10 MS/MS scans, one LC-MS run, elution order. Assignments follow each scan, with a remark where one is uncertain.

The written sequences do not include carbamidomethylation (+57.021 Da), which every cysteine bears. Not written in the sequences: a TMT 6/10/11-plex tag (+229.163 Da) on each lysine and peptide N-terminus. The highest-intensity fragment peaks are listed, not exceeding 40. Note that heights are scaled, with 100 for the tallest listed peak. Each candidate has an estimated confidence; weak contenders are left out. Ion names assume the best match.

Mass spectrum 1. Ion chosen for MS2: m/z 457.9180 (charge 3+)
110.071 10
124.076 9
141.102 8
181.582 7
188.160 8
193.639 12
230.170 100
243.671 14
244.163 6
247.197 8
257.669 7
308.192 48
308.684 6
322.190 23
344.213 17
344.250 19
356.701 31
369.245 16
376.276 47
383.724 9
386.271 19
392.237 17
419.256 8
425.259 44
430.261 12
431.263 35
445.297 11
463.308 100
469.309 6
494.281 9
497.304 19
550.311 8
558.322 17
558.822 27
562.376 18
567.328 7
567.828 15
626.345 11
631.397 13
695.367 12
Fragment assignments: 230.170 = intact tag; 463.308 = y2; 376.276 = y1; 425.259 = p-H3PO4+++; 356.701 = b4-H3PO4++; 322.190 = b3++; 497.304 = b2-NH3; 386.271 = b1; 562.376 = y3; 631.397 = y4-H3PO4; 193.639 = b1++; 626.345 = b3-NH3; 445.297 = y2-H2O; 257.669 = b2++
Putative peptide: RQES[Phospho]VSK (confidence 99%)
Modified residues: phosphorylation on S4 | Molecular formula: C49[13C]8H101N14[15N]2O20P | Precursor error: -0.2 ppm | Bond coverage: 6 of 6 | Order not fixed by the main ion series: none

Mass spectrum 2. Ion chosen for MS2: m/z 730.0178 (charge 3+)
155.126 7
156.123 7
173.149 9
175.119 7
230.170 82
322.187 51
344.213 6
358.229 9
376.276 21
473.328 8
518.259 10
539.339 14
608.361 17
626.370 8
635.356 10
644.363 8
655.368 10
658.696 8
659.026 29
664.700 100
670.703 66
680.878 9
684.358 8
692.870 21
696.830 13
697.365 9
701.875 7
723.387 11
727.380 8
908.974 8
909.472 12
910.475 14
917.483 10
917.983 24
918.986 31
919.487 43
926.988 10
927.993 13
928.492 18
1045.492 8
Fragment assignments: 230.170 = intact tag; 376.276 = y1; 692.870 = b8-H3PO4++; 608.361 = y3-H3PO4; 539.339 = y2; 723.387 = y4-H3PO4; 635.356 = b7-H3PO4++; 697.365 = p-H3PO4+++; 684.358 = b7++; 344.213 = b1
Putative peptide: NNKNS[Phospho]RDDS[Phospho]YK (confidence 99%)
Modified residues: phosphorylation on S5 and phosphorylation on S9 | Molecular formula: C77[13C]12H147N22[15N]3O34P2 | Precursor error: -0.7 ppm | Bond coverage: 4 of 10 | Order not fixed by the main ion series: N2-D7, D8-S9

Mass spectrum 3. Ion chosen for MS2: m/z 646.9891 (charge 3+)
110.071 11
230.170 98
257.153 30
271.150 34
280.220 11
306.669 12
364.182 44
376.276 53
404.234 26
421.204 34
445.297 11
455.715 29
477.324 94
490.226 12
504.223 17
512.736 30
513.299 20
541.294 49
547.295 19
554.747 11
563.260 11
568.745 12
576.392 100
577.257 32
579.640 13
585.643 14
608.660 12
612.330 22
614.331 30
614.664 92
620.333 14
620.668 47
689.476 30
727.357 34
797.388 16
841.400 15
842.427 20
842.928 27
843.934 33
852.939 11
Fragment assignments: 230.170 = intact tag; 376.276 = y1; 614.331 = p-H3PO4+++; 547.295 = b3; 797.388 = b5; 445.297 = y2-H3PO4
Putative peptide: TSEYSVTRNES[Phospho]K (confidence 85%)
Modified residues: phosphorylation on S11 | Molecular formula: C73[13C]8H134N19[15N]2O31P | Precursor error: -2.4 ppm | Bond coverage: 3 of 11 | Order not fixed by the main ion series: T1-E3, Y4-S5, V6-S11

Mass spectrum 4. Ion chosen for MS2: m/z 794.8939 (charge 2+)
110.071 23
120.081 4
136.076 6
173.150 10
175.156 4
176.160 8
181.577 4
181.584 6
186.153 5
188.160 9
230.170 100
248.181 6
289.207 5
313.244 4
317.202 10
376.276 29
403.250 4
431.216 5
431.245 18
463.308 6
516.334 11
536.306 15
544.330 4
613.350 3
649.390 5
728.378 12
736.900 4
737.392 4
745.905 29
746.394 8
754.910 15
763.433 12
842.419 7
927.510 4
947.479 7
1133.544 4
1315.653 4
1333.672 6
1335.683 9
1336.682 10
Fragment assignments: 230.170 = intact tag; 376.276 = y1; 745.905 = p-H3PO4++; 431.245 = b2; 536.306 = y2; 763.433 = y4; 728.378 = b5-H3PO4; 516.334 = a3; 317.202 = b1; 842.419 = b6-H3PO4; 947.479 = y6-H3PO4; 431.216 = y5-NH3++; 289.207 = a1; 649.390 = y3; 403.250 = a2; 544.330 = b3; 613.350 = b4-H3PO4
Putative peptide: SNIS[Phospho]DNLCK (confidence 99%)
Modified residues: phosphorylation on S4 | Molecular formula: C57[13C]8H112N15[15N]2O24PS | Precursor error: -0.1 ppm | Bond coverage: 7 of 8 | Order not fixed by the main ion series: S4-D5

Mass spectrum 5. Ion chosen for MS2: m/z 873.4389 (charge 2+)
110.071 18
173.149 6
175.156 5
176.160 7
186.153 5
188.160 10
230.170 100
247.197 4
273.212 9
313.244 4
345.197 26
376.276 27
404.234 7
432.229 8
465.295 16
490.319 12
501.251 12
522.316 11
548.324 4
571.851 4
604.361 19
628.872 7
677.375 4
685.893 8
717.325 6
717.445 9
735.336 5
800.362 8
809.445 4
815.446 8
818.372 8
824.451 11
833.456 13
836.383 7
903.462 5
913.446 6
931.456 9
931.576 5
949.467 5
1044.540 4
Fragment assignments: 230.170 = intact tag; 376.276 = y1; 345.197 = b1; 604.361 = y3; 501.251 = b3-H3PO4; 490.319 = y2; 824.451 = p-H3PO4++; 717.445 = y4; 931.456 = b7-H3PO4; 818.372 = b6-H3PO4; 432.229 = b2; 404.234 = a2; 717.325 = b5-H3PO4; 931.576 = y6; 1044.540 = b8-H3PO4
Putative peptide: DSS[Phospho]SETLINNK (confidence 60%); alternatively DSSS[Phospho]ETLINNK (confidence 20%); alternatively DSSSET[Phospho]LINNK (confidence 15%)
Localization is not certain.

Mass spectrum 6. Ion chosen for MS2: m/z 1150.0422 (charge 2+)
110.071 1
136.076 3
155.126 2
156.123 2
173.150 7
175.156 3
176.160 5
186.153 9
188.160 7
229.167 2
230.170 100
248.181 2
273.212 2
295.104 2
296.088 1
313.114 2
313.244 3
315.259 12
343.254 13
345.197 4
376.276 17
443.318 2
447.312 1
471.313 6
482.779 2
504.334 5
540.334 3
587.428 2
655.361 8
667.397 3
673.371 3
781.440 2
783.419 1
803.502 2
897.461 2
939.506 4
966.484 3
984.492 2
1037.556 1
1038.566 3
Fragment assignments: 230.170 = intact tag; 376.276 = y1; 343.254 = b1; 315.259 = a1; 655.361 = b4-H3PO4; 471.313 = b2; 504.334 = y2; 939.506 = y6; 667.397 = y3; 136.076 = imm. Y; 540.334 = b3-H3PO4; 781.440 = y4; 443.318 = a2; 897.461 = b6-H3PO4; 783.419 = b5-H3PO4
Putative peptide: IQS[Phospho]DQNS[Phospho]VVGTNYQK (confidence 95%)
Modified residues: phosphorylation on S3 and phosphorylation on S7 | Molecular formula: C86[13C]8H155N23[15N]2O37P2 | Precursor error: -0.1 ppm | Bond coverage: 7 of 14 | Order not fixed by the main ion series: S3-V9, G10-T11

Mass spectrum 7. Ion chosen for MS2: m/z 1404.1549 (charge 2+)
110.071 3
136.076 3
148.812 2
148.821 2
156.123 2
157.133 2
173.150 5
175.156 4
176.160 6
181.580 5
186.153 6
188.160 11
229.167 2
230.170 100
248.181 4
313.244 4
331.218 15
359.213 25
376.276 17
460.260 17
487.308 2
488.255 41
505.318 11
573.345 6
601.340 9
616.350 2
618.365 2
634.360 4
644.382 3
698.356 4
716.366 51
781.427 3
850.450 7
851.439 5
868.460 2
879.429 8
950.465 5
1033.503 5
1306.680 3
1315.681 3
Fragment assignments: 230.170 = intact tag; 716.366 = b4; 488.255 = b2; 359.213 = b1; 376.276 = y1; 460.260 = a2; 331.218 = a1; 505.318 = y2; 601.340 = b3; 879.429 = b5; 850.450 = y5-H3PO4; 573.345 = a3; 1033.503 = b7-H3PO4; 950.465 = b6; 851.439 = a5; 698.356 = b4-H2O; 634.360 = y3; 136.076 = imm. Y; 781.427 = y4; 487.308 = y2-H2O; 616.350 = y3-H2O
Putative peptide: EEIDYAT[Phospho]QENKS[Phospho]FEEK (confidence 99%)
Modified residues: phosphorylation on T7 and phosphorylation on S12 | Molecular formula: C108[13C]12H188N23[15N]3O46P2 | Precursor error: -0.3 ppm | Bond coverage: 10 of 15 | Order not fixed by the main ion series: T7-S12

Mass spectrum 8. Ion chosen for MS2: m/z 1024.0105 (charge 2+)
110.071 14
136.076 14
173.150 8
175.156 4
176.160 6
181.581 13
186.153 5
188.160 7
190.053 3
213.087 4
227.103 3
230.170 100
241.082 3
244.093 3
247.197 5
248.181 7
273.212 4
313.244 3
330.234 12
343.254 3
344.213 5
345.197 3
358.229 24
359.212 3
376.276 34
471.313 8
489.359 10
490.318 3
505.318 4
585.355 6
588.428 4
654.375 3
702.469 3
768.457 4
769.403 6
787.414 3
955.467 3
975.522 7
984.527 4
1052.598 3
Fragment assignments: 230.170 = intact tag; 376.276 = y1; 358.229 = b1; 136.076 = imm. Y; 330.234 = a1; 489.359 = y2; 471.313 = b2; 585.355 = b3; 769.403 = b5-H2O; 588.428 = y3; 702.469 = y4; 654.375 = b4-H2O; 787.414 = b5; 955.467 = b7-H2O
Putative peptide: QLNSDEGY[Phospho]ENVLK (confidence 60%); alternatively QLNS[Phospho]DEGYENVLK (confidence 40%)
Localization is not certain.

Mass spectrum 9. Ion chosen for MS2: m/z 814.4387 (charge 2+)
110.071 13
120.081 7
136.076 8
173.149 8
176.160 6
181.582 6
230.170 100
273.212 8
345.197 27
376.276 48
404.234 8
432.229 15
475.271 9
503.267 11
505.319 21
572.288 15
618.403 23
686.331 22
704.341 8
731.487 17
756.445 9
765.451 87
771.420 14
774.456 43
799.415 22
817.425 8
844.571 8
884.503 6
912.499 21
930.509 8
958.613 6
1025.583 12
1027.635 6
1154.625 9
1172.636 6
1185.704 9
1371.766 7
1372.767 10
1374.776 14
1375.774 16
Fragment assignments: 230.170 = intact tag; 765.451 = p-H3PO4++; 376.276 = y1; 345.197 = b1; 618.403 = y3; 799.415 = b6-H3PO4; 686.331 = b5-H3PO4; 505.319 = y2; 912.499 = b7-H3PO4; 731.487 = y4; 432.229 = b2; 572.288 = b4-H3PO4; 1025.583 = b8-H3PO4; 503.267 = b3; 1154.625 = b9-H3PO4; 475.271 = a3; 1185.704 = y9-H3PO4; 404.234 = a2; 844.571 = y5; 1027.635 = y7-H3PO4; 958.613 = y6
Putative peptide: DSAS[Phospho]NLLLEK (confidence 99%)
Modified residues: phosphorylation on S4 | Molecular formula: C62[13C]8H121N14[15N]2O25P | Precursor error: -0.4 ppm | Bond coverage: 9 of 9 | Order not fixed by the main ion series: none

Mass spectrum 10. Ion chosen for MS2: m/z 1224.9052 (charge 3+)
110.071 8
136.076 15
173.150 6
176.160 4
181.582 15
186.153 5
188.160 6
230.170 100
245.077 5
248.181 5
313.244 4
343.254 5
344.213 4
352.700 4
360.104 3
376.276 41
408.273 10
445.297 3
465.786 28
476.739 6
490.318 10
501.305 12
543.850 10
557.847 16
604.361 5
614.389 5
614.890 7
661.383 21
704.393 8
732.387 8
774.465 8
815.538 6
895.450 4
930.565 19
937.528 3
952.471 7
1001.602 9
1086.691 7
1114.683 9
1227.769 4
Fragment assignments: 230.170 = intact tag; 376.276 = y1; 465.786 = b4++; 661.383 = y4; 930.565 = b4; 557.847 = b6++; 136.076 = imm. Y; 501.305 = b5++; 408.273 = b3++; 490.318 = y2; 1001.602 = b5; 1114.683 = b6; 774.465 = y5; 614.890 = b7++ isotope; 1086.691 = a6; 815.538 = b3; 343.254 = b1; 604.361 = y3; 614.389 = b7++; 245.077 = internal-DE; 1227.769 = b7; 937.528 = y6; 360.104 = internal-DDE
Putative peptide: LKDDALLYS[Phospho]NDDEDEDEGCYLGNNK (confidence 60%); alternatively LKDDALLY[Phospho]SNDDEDEDEGCYLGNNK (confidence 20%); alternatively LKDDALLYSNDDEDEDEGCY[Phospho]LGNNK (confidence 15%)
Localization is not certain.

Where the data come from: The sample was prepared from Plasmodium falciparum 3D7. The protease used was trypsin. How were the spectra acquired? On Orbitrap Eclipse, using HCD.